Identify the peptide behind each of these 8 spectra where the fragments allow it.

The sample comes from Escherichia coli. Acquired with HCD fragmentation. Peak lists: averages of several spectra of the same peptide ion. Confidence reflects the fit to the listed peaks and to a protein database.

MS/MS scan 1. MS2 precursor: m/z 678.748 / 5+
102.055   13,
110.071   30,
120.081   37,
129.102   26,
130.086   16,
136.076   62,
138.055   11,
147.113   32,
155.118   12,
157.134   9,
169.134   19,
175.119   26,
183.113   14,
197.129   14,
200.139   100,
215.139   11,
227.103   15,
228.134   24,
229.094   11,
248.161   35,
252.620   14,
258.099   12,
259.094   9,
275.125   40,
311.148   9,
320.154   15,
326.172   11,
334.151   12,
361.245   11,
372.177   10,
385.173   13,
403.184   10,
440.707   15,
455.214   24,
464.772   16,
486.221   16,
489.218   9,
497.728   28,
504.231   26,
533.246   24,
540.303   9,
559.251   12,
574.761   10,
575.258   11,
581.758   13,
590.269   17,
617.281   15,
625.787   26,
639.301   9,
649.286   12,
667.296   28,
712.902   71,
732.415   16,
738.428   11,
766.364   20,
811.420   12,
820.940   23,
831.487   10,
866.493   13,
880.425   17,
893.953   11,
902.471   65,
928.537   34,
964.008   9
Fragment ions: 147.11 = y1, 248.16 = y2, 361.25 = y3, 732.42 = y6, 831.49 = y7, 928.54 = y8, 464.77 = y8^2+, 275.13 = b2, 403.18 = b3, 504.23 = b4, 252.62 = b4^2+, 667.30 = b5, 334.15 = b5^2+, 766.36 = b6, 440.71 = b7^2+, 497.73 = b8^2+, 533.25 = b9^2+, 590.27 = b10^2+, 625.79 = b11^2+, 129.10 = y1-H2O, 130.09 = y1-NH3, 385.17 = b3-H2O, 486.22 = b4-H2O, 649.29 = b5-H2O, 489.22 = b8-NH3^2+, 581.76 = b10-NH3^2+, 639.30 = a5, 169.13 = internal PV-CO, 197.13 = internal PV, 200.14 = internal NL-CO, 215.14 = internal IT, 227.10 = internal PE, 228.13 = internal NL, 229.09 = internal NN, 259.09 = internal EE, 326.17 = internal PVE, 372.18 = internal EEL, 455.21 = internal PVEE, 559.25 = internal PEFAN, 102.06 = imm(E), 110.07 = imm(H), 120.08 = imm(F), 136.08 = imm(Y)
Putative peptide: HHQTYVNNANAALENLPEFANLPVEELITK
Posterior probability: 99%
Modified residues: none; Cleavages seen: 16 of 29; Order taken from the database: A12-L22, E25-L27

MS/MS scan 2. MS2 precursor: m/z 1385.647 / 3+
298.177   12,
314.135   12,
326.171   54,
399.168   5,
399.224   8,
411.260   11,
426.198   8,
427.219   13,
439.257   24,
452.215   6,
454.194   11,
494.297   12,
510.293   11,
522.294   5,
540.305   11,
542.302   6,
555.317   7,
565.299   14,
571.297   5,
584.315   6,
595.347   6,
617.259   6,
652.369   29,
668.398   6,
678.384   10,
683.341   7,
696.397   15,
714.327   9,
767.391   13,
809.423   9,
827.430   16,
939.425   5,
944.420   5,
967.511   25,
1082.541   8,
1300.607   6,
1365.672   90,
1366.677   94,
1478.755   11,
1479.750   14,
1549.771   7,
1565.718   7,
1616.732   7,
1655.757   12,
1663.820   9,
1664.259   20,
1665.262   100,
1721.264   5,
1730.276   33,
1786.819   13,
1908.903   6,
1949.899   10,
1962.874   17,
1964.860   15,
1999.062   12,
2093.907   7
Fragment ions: 510.29 = y4, 652.37 = y6, 767.39 = y7, 967.51 = y9, 1365.67 = y12, 683.34 = y12^2+, 1478.76 = y13, 1549.77 = y14, 1908.90 = y17, 1300.61 = y23^2+, 1565.72 = y28^2+, 1730.28 = y31^2+, 1786.82 = y32^2+, 696.40 = b7, 827.43 = b8, 1082.54 = b11, 1655.76 = y30-H2O^2+, 1721.26 = y31-H2O^2+, 452.22 = b5-H2O, 565.30 = b6-H2O, 678.38 = b7-H2O, 809.42 = b8-H2O, 668.40 = a7, 298.18 = internal VTP, 314.14 = internal TPD, 326.17 = internal PDI, 399.17 = internal PWD, 427.22 = internal TPDI, 439.26 = internal PDII, 1366.68 = y12 iso1, 1479.75 = y13 iso1
Putative peptide: GVTPDIIMPTGNEETETGEKFEDN[Deamidated]ALPWDSIDAATYVK
Posterior probability: 85%
Modified residues: deamidation on N24; Cleavages seen: 14 of 37; Organism: Escherichia coli; Order taken from the database: G1-I6, P9-T10, N12-T15, E16-F21, E22-N24, P27-D29, S30-I31, T35-K38

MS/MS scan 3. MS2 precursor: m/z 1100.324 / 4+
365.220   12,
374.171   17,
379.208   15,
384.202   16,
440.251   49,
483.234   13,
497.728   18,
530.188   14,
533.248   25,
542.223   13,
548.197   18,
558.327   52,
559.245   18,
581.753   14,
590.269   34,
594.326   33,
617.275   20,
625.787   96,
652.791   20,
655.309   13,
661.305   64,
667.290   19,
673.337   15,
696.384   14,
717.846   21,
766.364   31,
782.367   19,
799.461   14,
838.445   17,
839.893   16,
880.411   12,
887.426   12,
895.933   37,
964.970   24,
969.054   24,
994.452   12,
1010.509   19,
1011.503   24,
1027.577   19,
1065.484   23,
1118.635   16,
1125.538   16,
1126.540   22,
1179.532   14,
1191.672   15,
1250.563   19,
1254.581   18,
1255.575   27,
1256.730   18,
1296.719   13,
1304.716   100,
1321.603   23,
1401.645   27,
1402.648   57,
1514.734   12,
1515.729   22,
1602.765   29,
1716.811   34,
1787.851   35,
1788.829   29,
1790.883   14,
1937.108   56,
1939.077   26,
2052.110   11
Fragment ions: 558.33 = y5, 799.46 = y7, 1027.58 = y9, 1256.73 = y11, 1937.11 = y17, 969.05 = y17^2+, 1191.67 = y21^2+, 1304.72 = y23^2+, 667.29 = b5, 766.36 = b6, 880.41 = b7, 994.45 = b8, 497.73 = b8^2+, 1065.48 = b9, 533.25 = b9^2+, 1179.53 = b10, 590.27 = b10^2+, 1250.56 = b11, 625.79 = b11^2+, 1321.60 = b12, 661.31 = b12^2+, 717.85 = b13^2+, 782.37 = b14^2+, 1790.88 = b16, 895.93 = b16^2+, 1010.51 = b27^3+, 581.75 = b10-NH3^2+, 617.28 = b11-NH3^2+, 652.79 = b12-NH3^2+, 887.43 = b16-NH3^2+, 374.17 = internal PEF, 559.25 = internal PEFAN
Putative peptide: HHQTYVNNANAALENLPEFANLPVEELITKLDQLPADKK
Posterior probability: 90%
Modified residues: none; Cleavages seen: 18 of 38; Order taken from the database: H1-Y5, N15-L16, P17-E18, F19-L22, P23-L27, T29-K30, L31-D32, Q33-L34, P35-K39

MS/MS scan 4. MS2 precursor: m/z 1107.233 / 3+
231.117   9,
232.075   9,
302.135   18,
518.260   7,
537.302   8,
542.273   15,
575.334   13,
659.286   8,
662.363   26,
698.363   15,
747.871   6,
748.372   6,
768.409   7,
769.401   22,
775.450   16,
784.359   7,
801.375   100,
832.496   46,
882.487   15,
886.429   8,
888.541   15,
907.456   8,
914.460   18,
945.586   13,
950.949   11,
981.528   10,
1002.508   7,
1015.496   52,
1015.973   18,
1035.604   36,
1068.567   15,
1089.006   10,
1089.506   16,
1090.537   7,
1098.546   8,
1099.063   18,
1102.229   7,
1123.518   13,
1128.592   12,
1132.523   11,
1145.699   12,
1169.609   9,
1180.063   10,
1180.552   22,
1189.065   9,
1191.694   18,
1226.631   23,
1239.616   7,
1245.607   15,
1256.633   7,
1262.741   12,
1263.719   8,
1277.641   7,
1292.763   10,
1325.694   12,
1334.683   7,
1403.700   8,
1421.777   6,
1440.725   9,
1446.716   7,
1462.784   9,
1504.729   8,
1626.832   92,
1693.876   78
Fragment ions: 518.26 = y4, 801.38 = y7, 914.46 = y8, 1015.50 = y9, 1128.59 = y10, 1256.63 = y11, 1403.70 = y12, 1504.73 = y13, 907.46 = b9, 784.36 = y7-NH3, 1239.62 = y11-NH3, 1440.73 = y13-CH4SO, 1002.51 = b10-H2O
Putative peptide: GQTAYSSVILGNVGNQLLTM[Oxidation]QITLPADDQQK
Posterior probability: 90%
Modified residues: oxidation on M20; Cleavages seen: 9 of 30; Organism: Escherichia coli; Order taken from the database: G1-I9, L10-L18, P25-D27, D28-K31

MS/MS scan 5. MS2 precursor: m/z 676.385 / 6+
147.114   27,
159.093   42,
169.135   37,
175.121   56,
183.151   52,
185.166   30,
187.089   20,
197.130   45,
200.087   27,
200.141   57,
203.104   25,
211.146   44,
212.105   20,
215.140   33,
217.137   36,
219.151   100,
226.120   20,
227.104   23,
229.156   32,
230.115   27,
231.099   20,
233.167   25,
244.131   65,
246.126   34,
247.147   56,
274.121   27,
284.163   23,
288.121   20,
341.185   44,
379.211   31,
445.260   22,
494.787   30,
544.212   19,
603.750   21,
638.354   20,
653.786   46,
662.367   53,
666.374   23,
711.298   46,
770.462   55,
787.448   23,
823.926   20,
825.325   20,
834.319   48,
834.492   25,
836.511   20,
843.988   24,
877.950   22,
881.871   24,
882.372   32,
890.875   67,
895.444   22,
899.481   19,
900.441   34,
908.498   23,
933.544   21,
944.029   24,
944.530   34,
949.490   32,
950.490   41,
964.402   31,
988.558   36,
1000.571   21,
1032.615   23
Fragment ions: 147.11 = y1, 787.45 = y13^2+, 843.99 = y14^2+, 944.03 = y16^2+, 1000.57 = y17^2+, 379.21 = b4, 229.16 = y2-NH3, 944.53 = y16^2+ iso1
Putative peptide: GLAHPLKPVVLLGSN[Deamidated]GLTEGVLAEIEQALEHHELIKVK
Posterior probability: 60%

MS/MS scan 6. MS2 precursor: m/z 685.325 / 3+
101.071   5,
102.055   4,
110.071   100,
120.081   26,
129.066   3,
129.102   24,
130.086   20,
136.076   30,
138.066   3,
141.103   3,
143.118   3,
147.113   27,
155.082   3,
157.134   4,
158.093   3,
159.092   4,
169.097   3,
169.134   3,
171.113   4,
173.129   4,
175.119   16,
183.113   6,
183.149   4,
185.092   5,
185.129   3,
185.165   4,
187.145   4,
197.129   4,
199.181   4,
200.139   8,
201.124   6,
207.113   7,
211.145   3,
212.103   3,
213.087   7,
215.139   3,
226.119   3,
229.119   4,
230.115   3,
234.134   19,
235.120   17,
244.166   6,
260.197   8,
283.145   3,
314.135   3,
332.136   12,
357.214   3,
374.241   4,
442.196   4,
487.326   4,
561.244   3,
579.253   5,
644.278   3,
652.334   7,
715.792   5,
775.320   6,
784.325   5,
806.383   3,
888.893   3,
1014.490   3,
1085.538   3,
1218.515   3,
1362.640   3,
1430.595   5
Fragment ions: 147.11 = y1, 260.20 = y2, 374.24 = y3, 487.33 = y4, 244.17 = y4^2+, 1014.49 = y8, 1362.64 = y11, 235.12 = b2, 579.25 = b5, 806.38 = b7, 784.33 = b13^2+, 129.10 = y1-H2O, 130.09 = y1-NH3, 357.21 = y3-NH3, 332.14 = b3-H2O, 561.24 = b5-H2O, 775.32 = b13-H2O^2+, 888.89 = b15-H2O^2+, 185.09 = internal PD-CO, 212.10 = internal TQ-H2O, 213.09 = internal PD, 230.12 = internal TQ, 314.14 = internal PDT, 442.20 = internal PDTQ, 101.07 = imm(Q), 102.06 = imm(E), 110.07 = imm(H), 120.08 = imm(F), 136.08 = imm(Y)
Putative peptide: HPDTQLNYANEFDLNIK and a sodium ion in place of a proton (+21.982 Da), position not fixed by the fragments
Posterior probability: 99%
Organism: Escherichia coli

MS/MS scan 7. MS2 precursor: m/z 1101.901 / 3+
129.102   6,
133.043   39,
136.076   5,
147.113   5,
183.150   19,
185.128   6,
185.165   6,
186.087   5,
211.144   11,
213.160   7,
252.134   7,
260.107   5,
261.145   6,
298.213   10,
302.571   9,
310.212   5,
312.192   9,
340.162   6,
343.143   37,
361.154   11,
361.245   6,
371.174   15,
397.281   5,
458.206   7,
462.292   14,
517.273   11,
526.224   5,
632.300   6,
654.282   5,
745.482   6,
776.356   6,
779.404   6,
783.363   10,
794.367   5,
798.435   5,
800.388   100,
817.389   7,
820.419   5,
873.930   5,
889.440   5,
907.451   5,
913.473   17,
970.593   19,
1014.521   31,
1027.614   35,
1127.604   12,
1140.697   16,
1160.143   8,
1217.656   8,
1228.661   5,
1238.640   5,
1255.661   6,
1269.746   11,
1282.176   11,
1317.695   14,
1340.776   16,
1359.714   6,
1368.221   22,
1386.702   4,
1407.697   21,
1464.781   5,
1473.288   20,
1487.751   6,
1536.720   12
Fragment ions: 147.11 = y1, 517.27 = y4, 632.30 = y5, 800.39 = y7, 913.47 = y8, 1014.52 = y9, 1127.60 = y10, 1255.66 = y11, 1386.70 = y12, 1487.75 = y13, 186.09 = b2, 794.37 = b8, 907.45 = b9, 129.10 = y1-H2O, 783.36 = y7-NH3, 1238.64 = y11-NH3, 340.16 = b4-H2O, 776.36 = b8-H2O, 889.44 = b9-H2O, 312.19 = internal TLP, 343.14 = internal TMQ-H2O, 361.15 = internal TMQ, 526.22 = internal PADNQ, 654.28 = internal PADNQQ, 136.08 = imm(Y)
Putative peptide: GQTAYSSVILGN[Deamidated]VGNQLLTMQITLPADNQQK
Posterior probability: 45%
Alternative assignments: GQTAYSSVILGNVGN[Deamidated]QLLTMQITLPADNQQK 45%

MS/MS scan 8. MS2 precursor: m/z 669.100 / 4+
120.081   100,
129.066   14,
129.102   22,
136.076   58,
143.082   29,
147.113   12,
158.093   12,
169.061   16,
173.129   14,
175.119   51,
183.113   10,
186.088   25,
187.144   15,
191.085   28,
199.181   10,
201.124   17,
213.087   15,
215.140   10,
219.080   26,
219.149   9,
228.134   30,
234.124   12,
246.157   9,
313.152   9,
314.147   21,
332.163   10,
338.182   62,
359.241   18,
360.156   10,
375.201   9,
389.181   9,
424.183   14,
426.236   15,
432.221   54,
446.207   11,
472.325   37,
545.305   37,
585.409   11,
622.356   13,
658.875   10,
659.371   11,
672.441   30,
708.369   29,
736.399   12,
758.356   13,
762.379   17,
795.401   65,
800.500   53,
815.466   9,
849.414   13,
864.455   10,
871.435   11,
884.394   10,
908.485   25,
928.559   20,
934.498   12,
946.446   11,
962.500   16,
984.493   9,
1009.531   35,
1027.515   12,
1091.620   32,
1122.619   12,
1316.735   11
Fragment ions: 175.12 = y1, 246.16 = y2, 359.24 = y3, 472.33 = y4, 585.41 = y5, 672.44 = y6, 800.50 = y8, 928.56 = y9, 1091.62 = y10, 1316.74 = y12, 658.88 = y12^2+, 186.09 = b2, 314.15 = b3, 884.39 = b8, 169.06 = b2-NH3, 158.09 = a2, 360.16 = internal PDF, 375.20 = internal LNF, 389.18 = internal PQY, 424.18 = internal PNPD, 120.08 = imm(F), 136.08 = imm(Y), 659.37 = y12^2+ iso1
Putative peptide: GQQPNPDFVLNFPQYQGASILLAR
Posterior probability: 99%
Modified residues: none; Cleavages seen: 13 of 23; Organism: Escherichia coli; Order taken from the database: G1-Q2, P4-F8, V9-F12, P13-Q14, G17-A18